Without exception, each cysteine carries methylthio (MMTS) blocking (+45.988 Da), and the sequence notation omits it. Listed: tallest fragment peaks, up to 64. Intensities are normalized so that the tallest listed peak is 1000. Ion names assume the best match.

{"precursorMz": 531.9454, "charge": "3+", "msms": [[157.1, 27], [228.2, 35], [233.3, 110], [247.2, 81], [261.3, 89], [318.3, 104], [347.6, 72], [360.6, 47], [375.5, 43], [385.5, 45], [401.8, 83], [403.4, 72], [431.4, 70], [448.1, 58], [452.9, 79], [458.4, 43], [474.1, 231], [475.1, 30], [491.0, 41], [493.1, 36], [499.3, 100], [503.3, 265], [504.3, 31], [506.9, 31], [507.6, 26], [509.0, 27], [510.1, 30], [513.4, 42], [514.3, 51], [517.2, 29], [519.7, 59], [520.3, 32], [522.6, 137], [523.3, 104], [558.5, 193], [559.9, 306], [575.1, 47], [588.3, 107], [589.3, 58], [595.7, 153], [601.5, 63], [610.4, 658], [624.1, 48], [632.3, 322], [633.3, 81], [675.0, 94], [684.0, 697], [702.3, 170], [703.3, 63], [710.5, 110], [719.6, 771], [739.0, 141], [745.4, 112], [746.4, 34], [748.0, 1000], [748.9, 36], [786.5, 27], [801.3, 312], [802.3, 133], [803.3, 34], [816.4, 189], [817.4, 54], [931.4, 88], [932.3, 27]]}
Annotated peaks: 452.9 is y9²⁺, 503.3 is y10²⁺ +T, 559.9 is y11²⁺ +L, 610.4 is y12²⁺ +T, 684.0 is y13²⁺ +F, 719.6 is y14²⁺ +A, 748.0 is y15²⁺ +G, 499.3 is y15³⁺, 157.1 is b2 +VG, 739.0 is y15-H2O²⁺, 675.0 is b14²⁺ or y13-H2O²⁺, 710.5 is b15²⁺ or y14-H2O²⁺
Top hit: VGAFTLTGGSKEEAAR (0.99)
Elemental formula: C68H112N20O24
Error: -0.9 ppm
Bond coverage: 7 of 15
From protein: Aspartate aminotransferase (BEMITA_LOCUS7115, A0A7S5HFZ1)
Measured neutral mass: 1592.814 Da

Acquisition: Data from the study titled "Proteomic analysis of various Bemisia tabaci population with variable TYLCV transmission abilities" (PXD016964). The sample was sourced from Bemisia tabaci. Sample conditions: material: whole adult insects; medium: cotton seedlings. Digested with trypsin. These spectra were measured on LTQ Orbitrap Velos. Fragment masses are of low resolution, good to about 0.5 m/z.